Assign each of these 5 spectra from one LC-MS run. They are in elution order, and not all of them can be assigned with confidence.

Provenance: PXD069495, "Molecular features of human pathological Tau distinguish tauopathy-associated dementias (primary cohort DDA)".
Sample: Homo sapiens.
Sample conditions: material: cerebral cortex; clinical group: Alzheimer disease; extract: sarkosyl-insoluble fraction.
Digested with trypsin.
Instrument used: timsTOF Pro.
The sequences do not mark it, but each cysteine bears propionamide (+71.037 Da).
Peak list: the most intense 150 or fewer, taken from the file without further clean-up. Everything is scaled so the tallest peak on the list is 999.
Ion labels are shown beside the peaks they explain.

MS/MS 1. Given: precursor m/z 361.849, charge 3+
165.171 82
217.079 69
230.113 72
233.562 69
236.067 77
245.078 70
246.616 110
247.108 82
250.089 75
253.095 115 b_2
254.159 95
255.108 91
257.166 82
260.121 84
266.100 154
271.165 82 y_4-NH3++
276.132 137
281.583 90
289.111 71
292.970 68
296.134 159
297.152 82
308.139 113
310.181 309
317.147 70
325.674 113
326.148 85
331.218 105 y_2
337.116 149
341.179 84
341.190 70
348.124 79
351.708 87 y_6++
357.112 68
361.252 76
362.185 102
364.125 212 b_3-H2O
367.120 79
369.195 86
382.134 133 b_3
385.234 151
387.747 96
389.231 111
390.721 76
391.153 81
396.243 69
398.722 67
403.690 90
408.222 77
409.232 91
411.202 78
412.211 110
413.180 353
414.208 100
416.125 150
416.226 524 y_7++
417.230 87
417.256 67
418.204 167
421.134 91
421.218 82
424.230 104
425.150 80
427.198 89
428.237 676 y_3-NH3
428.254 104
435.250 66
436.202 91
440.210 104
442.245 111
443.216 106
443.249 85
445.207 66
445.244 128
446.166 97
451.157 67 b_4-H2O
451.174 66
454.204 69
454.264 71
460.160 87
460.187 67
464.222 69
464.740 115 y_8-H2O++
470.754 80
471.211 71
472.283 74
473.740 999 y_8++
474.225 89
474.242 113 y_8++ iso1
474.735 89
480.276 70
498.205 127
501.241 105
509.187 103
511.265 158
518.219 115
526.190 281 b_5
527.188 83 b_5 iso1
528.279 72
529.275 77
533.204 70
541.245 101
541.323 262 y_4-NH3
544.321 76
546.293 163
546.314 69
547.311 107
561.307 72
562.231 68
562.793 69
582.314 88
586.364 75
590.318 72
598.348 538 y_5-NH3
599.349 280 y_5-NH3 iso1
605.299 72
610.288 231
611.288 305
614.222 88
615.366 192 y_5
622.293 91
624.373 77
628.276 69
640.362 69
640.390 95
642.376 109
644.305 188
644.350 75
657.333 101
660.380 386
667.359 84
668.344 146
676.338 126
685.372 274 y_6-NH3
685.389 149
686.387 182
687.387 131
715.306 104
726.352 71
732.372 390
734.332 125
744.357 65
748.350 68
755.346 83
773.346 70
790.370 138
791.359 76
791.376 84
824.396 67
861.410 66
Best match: HDESGLNRR
P(correct): 0.99

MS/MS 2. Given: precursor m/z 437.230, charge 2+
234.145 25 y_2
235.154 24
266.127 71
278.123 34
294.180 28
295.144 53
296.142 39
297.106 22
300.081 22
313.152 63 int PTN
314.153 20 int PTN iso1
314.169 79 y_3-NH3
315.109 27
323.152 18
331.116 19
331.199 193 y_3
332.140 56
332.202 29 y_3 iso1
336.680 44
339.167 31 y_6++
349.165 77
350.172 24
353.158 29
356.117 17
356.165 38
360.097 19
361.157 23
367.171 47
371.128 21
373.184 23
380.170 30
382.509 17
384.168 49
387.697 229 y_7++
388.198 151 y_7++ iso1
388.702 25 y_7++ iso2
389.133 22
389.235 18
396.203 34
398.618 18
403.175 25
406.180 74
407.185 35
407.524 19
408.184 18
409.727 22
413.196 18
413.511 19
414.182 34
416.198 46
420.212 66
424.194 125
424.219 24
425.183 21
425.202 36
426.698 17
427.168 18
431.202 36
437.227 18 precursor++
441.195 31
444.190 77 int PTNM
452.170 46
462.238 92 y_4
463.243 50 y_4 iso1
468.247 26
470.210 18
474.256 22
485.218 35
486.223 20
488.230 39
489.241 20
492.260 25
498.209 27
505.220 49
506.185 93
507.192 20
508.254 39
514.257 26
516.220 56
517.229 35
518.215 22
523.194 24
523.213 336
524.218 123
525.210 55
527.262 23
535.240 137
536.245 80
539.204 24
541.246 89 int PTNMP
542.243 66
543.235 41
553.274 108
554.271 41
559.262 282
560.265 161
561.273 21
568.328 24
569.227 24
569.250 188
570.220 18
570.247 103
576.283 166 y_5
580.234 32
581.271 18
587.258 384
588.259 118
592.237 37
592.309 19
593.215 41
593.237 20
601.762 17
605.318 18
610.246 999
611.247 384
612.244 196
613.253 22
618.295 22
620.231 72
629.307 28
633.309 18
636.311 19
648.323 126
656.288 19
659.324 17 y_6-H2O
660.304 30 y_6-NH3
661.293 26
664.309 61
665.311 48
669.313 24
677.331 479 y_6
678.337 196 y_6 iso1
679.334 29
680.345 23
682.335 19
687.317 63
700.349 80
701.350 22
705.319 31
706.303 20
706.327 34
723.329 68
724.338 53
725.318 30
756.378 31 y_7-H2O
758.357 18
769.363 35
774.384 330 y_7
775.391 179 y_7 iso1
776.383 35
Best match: VPTNMPSK
P(correct): 0.99

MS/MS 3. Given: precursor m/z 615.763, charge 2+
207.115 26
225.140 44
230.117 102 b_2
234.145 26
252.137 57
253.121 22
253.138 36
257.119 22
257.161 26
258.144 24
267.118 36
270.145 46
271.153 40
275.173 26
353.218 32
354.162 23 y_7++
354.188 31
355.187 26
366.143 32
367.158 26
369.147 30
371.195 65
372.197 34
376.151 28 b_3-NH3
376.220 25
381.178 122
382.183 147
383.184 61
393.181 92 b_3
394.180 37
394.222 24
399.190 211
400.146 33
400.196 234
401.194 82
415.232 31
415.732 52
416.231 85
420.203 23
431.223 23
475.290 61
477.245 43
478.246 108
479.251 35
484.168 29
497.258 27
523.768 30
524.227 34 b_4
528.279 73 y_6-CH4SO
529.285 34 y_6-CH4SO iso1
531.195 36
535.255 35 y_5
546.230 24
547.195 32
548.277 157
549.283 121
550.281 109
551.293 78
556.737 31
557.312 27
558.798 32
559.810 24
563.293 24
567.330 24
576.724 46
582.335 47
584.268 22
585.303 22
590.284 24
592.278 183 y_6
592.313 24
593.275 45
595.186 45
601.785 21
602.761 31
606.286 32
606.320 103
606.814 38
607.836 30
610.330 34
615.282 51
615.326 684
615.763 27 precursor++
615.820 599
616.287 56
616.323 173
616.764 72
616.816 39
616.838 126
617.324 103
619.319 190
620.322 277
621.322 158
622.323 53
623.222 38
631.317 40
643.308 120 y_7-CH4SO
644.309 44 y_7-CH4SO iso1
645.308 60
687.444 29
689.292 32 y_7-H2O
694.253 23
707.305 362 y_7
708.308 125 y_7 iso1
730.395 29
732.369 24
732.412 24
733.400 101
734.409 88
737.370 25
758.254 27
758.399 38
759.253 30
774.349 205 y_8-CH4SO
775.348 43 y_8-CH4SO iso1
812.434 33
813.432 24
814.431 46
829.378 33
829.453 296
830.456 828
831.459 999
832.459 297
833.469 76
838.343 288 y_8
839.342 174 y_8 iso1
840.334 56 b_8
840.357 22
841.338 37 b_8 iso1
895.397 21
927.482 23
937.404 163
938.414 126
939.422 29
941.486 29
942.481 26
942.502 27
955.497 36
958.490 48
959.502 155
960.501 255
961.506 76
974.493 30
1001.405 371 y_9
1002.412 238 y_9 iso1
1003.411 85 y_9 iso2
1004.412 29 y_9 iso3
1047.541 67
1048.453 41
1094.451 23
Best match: TQYMDGSGM(ox)PK
P(correct): 0.85
Runners-up: TQYMDGSGMP(ox)K (0.10)

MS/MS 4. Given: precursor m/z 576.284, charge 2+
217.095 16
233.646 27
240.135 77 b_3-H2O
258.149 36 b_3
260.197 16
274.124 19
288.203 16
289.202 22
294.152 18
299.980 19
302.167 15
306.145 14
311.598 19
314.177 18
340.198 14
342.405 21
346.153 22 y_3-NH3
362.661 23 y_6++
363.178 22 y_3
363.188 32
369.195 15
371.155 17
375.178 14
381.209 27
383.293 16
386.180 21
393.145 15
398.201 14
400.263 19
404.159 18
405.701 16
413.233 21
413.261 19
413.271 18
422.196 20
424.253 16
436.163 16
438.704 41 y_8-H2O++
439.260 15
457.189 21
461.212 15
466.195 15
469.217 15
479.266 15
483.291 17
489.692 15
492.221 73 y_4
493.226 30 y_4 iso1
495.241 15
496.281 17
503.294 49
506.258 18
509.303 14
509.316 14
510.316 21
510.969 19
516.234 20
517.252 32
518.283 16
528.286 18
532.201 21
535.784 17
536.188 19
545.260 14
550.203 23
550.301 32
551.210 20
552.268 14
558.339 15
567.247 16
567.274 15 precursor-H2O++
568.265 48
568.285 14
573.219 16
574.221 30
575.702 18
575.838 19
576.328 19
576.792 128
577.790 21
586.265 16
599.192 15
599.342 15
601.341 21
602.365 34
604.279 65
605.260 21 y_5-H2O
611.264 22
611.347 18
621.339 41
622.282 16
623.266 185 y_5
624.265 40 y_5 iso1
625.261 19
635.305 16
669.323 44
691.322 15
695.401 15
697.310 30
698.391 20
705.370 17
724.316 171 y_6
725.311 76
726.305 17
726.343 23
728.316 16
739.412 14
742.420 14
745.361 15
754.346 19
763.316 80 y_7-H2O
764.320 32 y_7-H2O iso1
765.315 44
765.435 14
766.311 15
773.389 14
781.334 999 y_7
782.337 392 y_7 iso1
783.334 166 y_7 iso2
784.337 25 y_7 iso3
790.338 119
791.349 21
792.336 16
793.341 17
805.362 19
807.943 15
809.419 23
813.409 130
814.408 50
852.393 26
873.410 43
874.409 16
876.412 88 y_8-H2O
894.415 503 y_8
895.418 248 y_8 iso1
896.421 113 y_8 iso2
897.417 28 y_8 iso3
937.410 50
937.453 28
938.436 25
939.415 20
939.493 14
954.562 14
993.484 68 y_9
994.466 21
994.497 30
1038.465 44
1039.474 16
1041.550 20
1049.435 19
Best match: ASVLGTMEMGR
P(correct): 0.99

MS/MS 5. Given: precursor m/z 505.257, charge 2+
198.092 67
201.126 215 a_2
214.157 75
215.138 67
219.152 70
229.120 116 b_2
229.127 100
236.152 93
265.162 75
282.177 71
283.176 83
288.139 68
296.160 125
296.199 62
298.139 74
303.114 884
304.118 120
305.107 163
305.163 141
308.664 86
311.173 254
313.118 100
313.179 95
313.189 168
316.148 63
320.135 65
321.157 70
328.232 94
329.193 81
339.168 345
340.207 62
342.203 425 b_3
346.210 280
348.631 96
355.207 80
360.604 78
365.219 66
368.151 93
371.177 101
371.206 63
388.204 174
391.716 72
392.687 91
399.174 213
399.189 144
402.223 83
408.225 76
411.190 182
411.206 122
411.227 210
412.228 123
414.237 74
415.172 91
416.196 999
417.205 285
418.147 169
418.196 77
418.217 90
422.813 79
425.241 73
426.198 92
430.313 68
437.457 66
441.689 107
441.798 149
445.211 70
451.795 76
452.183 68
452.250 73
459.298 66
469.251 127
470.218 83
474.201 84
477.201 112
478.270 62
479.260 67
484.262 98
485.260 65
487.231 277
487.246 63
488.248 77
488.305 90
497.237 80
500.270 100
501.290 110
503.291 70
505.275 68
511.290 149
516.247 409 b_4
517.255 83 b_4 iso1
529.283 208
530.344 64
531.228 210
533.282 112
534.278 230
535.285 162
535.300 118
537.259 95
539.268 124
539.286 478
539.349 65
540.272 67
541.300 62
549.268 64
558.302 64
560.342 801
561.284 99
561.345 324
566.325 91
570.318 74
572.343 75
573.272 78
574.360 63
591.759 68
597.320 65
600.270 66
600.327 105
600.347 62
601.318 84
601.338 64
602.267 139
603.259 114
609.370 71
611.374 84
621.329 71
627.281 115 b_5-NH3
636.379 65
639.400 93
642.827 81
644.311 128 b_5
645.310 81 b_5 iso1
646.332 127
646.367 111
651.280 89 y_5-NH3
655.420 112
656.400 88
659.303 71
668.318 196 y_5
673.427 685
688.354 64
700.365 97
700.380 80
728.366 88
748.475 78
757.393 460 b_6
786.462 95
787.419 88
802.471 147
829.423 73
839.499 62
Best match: DIICQIAY
P(correct): 0.50